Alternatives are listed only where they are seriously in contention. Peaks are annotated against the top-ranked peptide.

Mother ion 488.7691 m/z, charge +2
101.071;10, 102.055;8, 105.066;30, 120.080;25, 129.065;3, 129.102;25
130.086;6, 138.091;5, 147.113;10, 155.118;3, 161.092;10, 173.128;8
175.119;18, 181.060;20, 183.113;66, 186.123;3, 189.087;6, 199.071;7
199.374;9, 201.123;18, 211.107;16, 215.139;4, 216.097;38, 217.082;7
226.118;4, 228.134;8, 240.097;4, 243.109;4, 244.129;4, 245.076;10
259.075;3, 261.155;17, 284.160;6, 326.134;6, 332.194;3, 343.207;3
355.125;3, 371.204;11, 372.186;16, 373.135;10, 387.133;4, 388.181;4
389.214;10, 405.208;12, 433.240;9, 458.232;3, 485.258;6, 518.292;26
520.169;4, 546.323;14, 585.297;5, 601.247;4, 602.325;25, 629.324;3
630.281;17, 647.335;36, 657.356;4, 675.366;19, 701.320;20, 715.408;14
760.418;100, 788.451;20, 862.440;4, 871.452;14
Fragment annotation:
| m/z | ion |
|---|---|
| 147.113 | y1 |
| 332.194 | y3 |
| 433.240 | y4 |
| 546.323 | y5 |
| 675.366 | y6 |
| 788.451 | y7 |
| 189.087 | b2 |
| 129.102 | y1-H2O |
| 130.086 | y1-NH3 |
| 201.123 | y2-NH3 |
| 657.356 | y6-H2O |
| 284.160 | b3-H2O |
| 161.092 | a2 |
| 102.055 | immonium E |
Call: TSLELTNAK
Match confidence: high, 85%
Other possibilities: anything else, very low, 15%
Chemical formula: C41H73N11O16 | Calculated mass: 975.5237 Da | Precursor mass error: -0.0 ppm | Source protein: LTD domain-containing protein (A0A5K4FB57) | Taxon: Schistosoma mansoni | Observed mass: 975.524 Da
Likely also present: EVDEQM[+15.9949]LNVQNK (3+), giving y2 261.155, y3 389.214, b5 601.247, y5 602.325, y6 715.408, y7 862.440

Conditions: Organism: Schistosoma mansoni. The sample: material: esophageal fragment of adult worm; time: adult, 45 days after mouse infection. The peptides result from digestion with trypsin. Which instrument? Q Exactive HF.